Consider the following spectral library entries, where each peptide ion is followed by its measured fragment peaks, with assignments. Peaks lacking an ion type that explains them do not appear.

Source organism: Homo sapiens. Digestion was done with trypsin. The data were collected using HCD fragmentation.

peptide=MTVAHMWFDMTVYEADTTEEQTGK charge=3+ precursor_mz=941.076
104.053 38 immonium M
120.081 28 immonium F
129.103 14 y1-H2O
136.076 100 immonium Y
147.113 8 y1
159.092 11 immonium W
204.135 10 y2
215.086 10 b2-H2O
217.083 9 internal DT
231.098 8 internal TE
233.095 11 b2
265.117 24 internal YE-CO
293.114 34 internal YE
305.182 36 y3
314.152 8 b3-H2O
364.152 10 internal YEA
415.231 11 y4-H2O
416.216 12 y4-NH3
433.240 28 y4
540.261 11 b5
544.277 10 y5-H2O
560.245 12 b9^2
562.285 32 y5
643.304 10 a6
667.285 13 b11-H2O^2
671.301 46 b6
691.326 28 y6
792.365 9 y7
857.389 30 b7
893.424 17 y8
1004.447 11 b8
1008.450 14 y9
1079.480 28 y10
1119.468 39 b9
1121.482 10 b19-H2O^2
1208.542 9 y11
1333.547 46 b11-H2O
1371.600 10 y12
Certainty: very strong, 99%